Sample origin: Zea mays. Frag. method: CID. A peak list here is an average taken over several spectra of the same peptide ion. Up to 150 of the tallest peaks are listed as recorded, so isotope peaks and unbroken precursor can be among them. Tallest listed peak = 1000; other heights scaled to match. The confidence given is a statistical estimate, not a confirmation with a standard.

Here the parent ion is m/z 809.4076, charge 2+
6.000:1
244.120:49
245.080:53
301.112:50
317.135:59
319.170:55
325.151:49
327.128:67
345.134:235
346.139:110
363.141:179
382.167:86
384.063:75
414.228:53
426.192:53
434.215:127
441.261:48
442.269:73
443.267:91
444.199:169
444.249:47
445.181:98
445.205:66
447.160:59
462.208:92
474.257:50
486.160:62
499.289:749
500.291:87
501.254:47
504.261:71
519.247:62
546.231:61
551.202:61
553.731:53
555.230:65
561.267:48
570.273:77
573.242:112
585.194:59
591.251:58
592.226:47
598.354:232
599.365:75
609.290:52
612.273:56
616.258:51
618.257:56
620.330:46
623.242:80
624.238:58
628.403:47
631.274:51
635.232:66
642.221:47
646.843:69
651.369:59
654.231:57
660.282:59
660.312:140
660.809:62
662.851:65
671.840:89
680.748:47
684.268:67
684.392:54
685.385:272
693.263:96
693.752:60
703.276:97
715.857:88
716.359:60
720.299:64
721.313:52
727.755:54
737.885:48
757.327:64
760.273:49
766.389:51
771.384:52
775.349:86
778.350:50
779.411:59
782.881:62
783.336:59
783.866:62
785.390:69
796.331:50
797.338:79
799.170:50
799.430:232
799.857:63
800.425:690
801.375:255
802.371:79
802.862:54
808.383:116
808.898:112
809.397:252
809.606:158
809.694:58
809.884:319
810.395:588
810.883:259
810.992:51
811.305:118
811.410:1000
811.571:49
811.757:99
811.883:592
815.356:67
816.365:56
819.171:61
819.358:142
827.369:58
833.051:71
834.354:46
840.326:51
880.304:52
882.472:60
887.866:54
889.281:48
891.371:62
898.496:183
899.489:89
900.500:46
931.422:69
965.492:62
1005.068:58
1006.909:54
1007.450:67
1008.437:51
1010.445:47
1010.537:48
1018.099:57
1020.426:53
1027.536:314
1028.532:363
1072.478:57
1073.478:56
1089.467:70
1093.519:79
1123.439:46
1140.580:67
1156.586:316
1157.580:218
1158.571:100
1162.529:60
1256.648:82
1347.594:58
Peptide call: STSSVEEVNSVGPGIR
Confidence in the match: firm
Competing matches: n/a
Modified residues: none; Calculated monoisotopic mass: 1616.8006 Da; Share of listed intensity explained: 34%; Bond coverage: 10 of 15
Ion assignments: 442.269 y4, 499.289 y5, 598.354 y6, 685.385 y7, 799.430 y8, 898.496 y9, 1027.536 y10, 1156.586 y11, 671.840 y13²⁺, 363.141 b4, 462.208 b5, 591.251 b6, 720.299 b7, 819.358 b8, 1020.426 b10, 570.273 y11-NH3²⁺, 345.134 b4-H2O, 444.199 b5-H2O, 573.242 b6-H2O, 434.215 a5, 809.397 p²⁺, 244.120 int(SVG), 445.181 int(SVEE), 346.139 b4-H2O+i, 445.205 b5-H2O+i, 500.291 y5+i, 599.365 y6+i, 721.313 b7+i, 899.489 y9+i, 900.500 y9+2i, 1028.532 y10+i, 1157.580 y11+i, 1158.571 y11+2i